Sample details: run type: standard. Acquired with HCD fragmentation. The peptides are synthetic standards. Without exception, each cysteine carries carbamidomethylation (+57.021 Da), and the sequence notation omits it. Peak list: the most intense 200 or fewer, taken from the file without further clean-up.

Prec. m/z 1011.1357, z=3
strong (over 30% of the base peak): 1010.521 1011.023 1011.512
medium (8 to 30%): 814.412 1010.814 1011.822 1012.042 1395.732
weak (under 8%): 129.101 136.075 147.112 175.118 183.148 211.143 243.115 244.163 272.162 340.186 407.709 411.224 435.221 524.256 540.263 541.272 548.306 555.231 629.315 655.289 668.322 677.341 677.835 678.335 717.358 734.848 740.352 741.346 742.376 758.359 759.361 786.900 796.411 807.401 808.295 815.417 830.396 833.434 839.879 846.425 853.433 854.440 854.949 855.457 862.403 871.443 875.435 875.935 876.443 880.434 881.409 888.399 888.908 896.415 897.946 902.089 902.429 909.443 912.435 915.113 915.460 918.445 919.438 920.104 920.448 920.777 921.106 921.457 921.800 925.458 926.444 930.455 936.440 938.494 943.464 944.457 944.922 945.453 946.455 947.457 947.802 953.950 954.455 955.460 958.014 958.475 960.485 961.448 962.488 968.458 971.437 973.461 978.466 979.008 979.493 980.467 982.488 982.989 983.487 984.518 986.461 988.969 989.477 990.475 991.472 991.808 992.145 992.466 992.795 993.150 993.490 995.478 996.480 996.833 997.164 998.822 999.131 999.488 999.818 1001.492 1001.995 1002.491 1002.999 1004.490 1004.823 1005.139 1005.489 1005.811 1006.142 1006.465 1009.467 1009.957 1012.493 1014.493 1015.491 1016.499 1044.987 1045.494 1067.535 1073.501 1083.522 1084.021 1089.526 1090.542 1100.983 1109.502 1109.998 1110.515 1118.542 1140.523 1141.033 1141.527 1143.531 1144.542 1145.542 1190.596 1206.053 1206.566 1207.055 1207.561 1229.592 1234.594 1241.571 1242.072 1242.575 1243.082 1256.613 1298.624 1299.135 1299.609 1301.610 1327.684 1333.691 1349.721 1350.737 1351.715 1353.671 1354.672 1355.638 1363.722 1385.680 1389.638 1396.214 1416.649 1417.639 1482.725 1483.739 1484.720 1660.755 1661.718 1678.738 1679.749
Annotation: y1 +K (147.112), y6 (717.358), y7 +P (814.412), y7²⁺ (407.709), y8 +E (943.464), y9 +A (1014.493), y10 +E (1143.531), y11 +L (1256.613), y12 +P (1353.671), y12²⁺ (677.341), y13²⁺ +D (734.848), b5 (629.315), b6 +E (758.359), b7 +L (871.443), b8 +S (958.475), b9 +D (1073.501), b11 +LD (1301.610), b12 +D (1416.649), b14 +FD (1678.738), b14²⁺ (839.879), b15²⁺ +P (888.399), b17²⁺ +LE (1009.467), b18²⁺ +A (1044.987), b19²⁺ +E (1109.502), b21²⁺ +PP (1206.566), b22²⁺ +A (1242.072), y1-H2O (129.101), y7-H2O (796.411), y8-H2O (925.458), y8-NH3 (926.444), y9-H2O (996.480), y17-NH3²⁺ (971.437), b6-H2O (740.352), b7-H2O (853.433), b14-NH3 (1661.718), b16-NH3²⁺ (936.440), b19-NH3²⁺ (1100.983), prec-H2O³⁺ (1005.139), int. PL-CO (183.148), int. PL (211.143), int. PLE (340.186), int. PLEA (411.224), int. PLEAE (540.263), b6+i (759.361), y7+i (815.417), b7-H2O+i (854.440), b15²⁺+i (888.908), y9+i (1015.491), y9+2i (1016.499), b18²⁺+i (1045.494), b19²⁺+i (1109.998), y10+i (1144.542), y10+2i (1145.542), b22²⁺+i (1242.575), b22²⁺+2i (1243.082), y12+i (1354.672), b14+i (1679.749)
Top candidate: EEKELELSDLDDFDPLEAEPPACELK
Estimated confidence: 0.99
Modifications: only the fixed ones
Molecular formula: C131H203N29O51S
Precursor error: -1.7 ppm
Matched intensity: 23%
Cleavages seen: 18 of 25
Neutral mass: 3030.385 Da
Stretches of unproven order: E1-L5, L10-D11, C23-L25